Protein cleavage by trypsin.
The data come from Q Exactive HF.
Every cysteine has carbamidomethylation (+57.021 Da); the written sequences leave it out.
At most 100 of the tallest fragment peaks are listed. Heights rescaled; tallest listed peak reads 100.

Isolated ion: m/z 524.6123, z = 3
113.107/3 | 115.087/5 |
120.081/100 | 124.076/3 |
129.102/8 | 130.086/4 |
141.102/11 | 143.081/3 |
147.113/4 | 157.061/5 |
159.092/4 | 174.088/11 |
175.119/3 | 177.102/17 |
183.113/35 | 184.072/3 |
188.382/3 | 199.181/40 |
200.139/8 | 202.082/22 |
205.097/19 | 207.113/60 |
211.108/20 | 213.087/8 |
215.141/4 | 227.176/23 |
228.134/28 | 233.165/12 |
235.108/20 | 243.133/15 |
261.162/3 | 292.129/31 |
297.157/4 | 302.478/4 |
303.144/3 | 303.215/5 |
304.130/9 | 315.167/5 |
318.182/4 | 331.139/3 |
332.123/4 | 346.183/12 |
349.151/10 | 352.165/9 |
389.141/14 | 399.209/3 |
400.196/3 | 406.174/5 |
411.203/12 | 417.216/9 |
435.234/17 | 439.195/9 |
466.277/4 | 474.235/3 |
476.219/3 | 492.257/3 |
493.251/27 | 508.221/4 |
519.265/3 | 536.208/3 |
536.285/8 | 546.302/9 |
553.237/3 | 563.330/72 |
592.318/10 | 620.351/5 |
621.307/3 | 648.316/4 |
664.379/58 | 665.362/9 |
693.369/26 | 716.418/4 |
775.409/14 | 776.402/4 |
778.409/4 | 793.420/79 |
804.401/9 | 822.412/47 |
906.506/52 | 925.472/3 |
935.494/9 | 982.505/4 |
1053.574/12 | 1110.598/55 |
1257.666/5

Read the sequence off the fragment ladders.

The precursor, m/z 524.6123 with charge state 3+, has neutral mass 1570.815 Da.

y series, read from the C-terminus, starting from water plus a proton (19.018):
y1 147.113: +128.095 = K
y2 303.215: +156.102 = R
y3 466.277: +163.062 = Y
y4 563.330: +97.053 = P
y5 664.379: +101.049 = T
y6 793.420: +129.041 = E
y7 906.506: +113.086 = L/I
y8 1053.574: +147.068 = F
y9 1110.598: +57.024 = G
y10 1257.666: +147.068 = F
The whole peptide (MH+) lies 314.16 above the last y ion, matching a gap that may be K + W, or Q + W (this step gives no order)

b series, reading in from the N-terminus, initial value a proton (1.007):
b2 228.134: +227.127 = a gap that may be A + R, or L/I + N, or Q + V (this step gives no order)
b3 315.167: +87.033 = S

Putting the steps together: [gap 227.127]SFGFLETPYRK. This is not a full sequence. I and L are not distinguished.

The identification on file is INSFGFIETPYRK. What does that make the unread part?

The gap of 227.127 is IN, calculated 227.127.
Total: 1570.814 Da calculated, 1570.815 Da from the precursor.

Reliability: 99%
Matched peaks: Imm-F 120.081, y1-H2O 129.102, y1-NH3 130.086, y1 147.113, int. NS-CO 174.088, int. FG-CO 177.102, int. NS-H2O 184.072, a2 200.139, int. NS 202.082, int. FG 205.097, int. SF-CO 207.113, b2-NH3 211.108, int. IE-CO 215.141, b2 228.134, int. FI-CO 233.165, int. SF 235.108, int. IE 243.133, int. FI 261.162, int. SFG 292.129, b3-H2O 297.157, y2 303.215, b3 315.167, int. GFI 318.182, int. NSF-H2O 331.139, int. NSF 349.151, int. FGF 352.165, int. NSFG 406.174, int. SFGF 439.195, y3 466.277, y4-NH3 546.302, y4 563.330, b6-H2O 648.316, y5 664.379, y6-H2O 775.409, y6-NH3 776.402, y6 793.420, y7 906.506, y8 1053.574, y9 1110.598, y10 1257.666